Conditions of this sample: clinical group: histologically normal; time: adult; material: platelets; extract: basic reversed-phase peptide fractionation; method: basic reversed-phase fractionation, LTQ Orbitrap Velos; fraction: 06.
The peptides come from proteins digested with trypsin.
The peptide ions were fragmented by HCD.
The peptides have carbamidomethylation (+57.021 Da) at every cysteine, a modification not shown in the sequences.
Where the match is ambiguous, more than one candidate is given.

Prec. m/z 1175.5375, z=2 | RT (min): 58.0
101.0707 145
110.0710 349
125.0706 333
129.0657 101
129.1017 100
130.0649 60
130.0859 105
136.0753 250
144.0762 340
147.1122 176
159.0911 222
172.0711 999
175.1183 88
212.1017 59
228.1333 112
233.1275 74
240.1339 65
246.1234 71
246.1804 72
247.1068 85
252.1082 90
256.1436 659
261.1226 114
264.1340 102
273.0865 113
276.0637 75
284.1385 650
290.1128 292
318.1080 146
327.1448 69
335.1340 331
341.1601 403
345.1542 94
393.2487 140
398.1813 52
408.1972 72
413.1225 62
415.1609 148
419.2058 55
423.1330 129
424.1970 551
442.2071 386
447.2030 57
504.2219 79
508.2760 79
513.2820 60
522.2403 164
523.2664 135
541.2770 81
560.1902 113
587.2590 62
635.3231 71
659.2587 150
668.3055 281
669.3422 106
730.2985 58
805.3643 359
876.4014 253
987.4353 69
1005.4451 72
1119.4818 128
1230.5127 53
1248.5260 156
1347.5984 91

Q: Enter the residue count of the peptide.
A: It contains 19 residues.

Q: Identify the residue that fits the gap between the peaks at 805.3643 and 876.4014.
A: A residue mass of 71.0371, that of alanine (A), matches the observed gap of 71.0371.

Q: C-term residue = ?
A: Lysine (K).

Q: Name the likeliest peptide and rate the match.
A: [Carbamyl]-QYPWGTVQVENEAHCDFVK
Chance of being right: 0.99

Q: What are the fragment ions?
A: y1 at 147.1122, y2 at 246.1804, y3 at 393.2487, y4 at 508.2760, y5 at 668.3055, y6 at 805.3643, y7 at 876.4014, y8 at 1005.4451, y9 at 1119.4818, y10 at 1248.5260, y11 at 1347.5984, b1 at 172.0711, b2 at 335.1340, y1-H2O at 129.1017, y1-NH3 at 130.0859, y8-H2O at 987.4353, y10-H2O at 1230.5127, b2-NH3 at 318.1080, b3-NH3 at 415.1609, a1 at 144.0762, int. VQ at 228.1333, int. YP-CO at 233.1275, int. PW-CO at 256.1436, int. YP at 261.1226, int. CD at 276.0637, int. PW at 284.1385, int. WGT-H2O at 327.1448, int. PWG at 341.1601, int. WGT at 345.1542, int. HCD at 413.1225, int. CDF at 423.1330, int. PWGT at 442.2071, int. YPW at 447.2030, int. YPWG at 504.2219, int. PWGTV at 541.2770, int. HCDF at 560.1902, immonium Q at 101.0707, immonium H at 110.0710, immonium Y at 136.0753, immonium W at 159.0911